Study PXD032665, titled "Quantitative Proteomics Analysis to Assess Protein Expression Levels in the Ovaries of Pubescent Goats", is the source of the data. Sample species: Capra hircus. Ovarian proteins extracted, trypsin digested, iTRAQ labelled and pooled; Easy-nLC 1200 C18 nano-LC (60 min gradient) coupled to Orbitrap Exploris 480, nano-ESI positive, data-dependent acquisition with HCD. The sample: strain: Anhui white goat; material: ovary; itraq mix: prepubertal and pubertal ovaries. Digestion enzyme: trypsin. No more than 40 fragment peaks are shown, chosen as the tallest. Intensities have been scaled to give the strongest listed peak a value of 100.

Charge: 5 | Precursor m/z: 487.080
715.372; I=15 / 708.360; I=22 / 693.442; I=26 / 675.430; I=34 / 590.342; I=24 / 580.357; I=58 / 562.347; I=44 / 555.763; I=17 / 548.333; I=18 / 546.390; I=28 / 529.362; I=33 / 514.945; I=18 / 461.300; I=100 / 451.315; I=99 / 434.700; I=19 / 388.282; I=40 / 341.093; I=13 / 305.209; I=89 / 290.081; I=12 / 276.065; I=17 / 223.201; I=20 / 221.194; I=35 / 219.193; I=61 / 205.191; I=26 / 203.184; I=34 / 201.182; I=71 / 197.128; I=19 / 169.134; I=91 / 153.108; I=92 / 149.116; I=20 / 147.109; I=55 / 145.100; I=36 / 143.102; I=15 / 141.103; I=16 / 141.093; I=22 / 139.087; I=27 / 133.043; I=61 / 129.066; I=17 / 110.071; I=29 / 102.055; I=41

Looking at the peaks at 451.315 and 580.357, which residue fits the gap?
A gap of 129.042 fits glutamate (E), residue mass 129.043.

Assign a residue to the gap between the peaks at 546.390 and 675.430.
Observed 129.040, residue mass 129.043, matched to glutamate (E).

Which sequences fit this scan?
- LK[iTRAQ8plex]EC[Carbamidomethyl]C[Carbamidomethyl]DK[iTRAQ8plex]PVLEK[iTRAQ8plex]: confident, 99%

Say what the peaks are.
102.055 Imm-E, 133.043 Imm-C(cam), 305.209 whole tag, 451.315 y1, 514.945 b7+++, 529.362 b2-NH3, 546.390 b2, 555.763 b6++, 562.347 y2-H2O, 580.357 y2, 675.430 b3, 693.442 y3, 708.360 int. C[Carbamidomethyl]DK[iTRAQ8plex]